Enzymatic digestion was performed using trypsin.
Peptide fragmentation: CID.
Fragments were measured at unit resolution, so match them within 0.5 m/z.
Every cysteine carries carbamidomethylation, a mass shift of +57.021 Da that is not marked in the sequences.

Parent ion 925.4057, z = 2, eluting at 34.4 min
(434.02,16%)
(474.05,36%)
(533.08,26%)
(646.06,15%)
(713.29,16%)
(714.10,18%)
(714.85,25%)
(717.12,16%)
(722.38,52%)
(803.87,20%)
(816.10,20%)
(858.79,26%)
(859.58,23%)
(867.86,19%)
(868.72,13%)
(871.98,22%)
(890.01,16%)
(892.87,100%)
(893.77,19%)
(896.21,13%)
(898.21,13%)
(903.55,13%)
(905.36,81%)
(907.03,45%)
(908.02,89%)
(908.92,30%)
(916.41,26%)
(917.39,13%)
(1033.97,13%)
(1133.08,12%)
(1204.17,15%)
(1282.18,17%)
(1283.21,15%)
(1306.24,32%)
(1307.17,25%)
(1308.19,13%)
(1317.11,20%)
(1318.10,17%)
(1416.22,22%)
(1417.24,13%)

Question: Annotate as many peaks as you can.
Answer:
mz,ion
434.02,y4
533.08,y5
646.06,y6
717.12,y7
816.10,y8
1306.24,y13
722.38,y14^2+
803.87,y15^2+
867.86,y16^2+
1033.97,b9
1133.08,b10
1204.17,b11
1317.11,b12
1416.22,b13
858.79,y16-18^2+
916.41,parent-18^2+
1307.17,y13 M+1
1318.10,b12 M+1
1417.24,b13 M+1

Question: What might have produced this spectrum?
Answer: DQYHGGTCDVAIVDDGK - 99%

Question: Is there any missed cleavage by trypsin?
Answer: There are none.

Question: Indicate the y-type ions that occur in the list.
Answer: y4, y5, y6, y7, y8, y13, y14, y15 and y16.

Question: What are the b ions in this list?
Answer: b9, b10, b11, b12 and b13.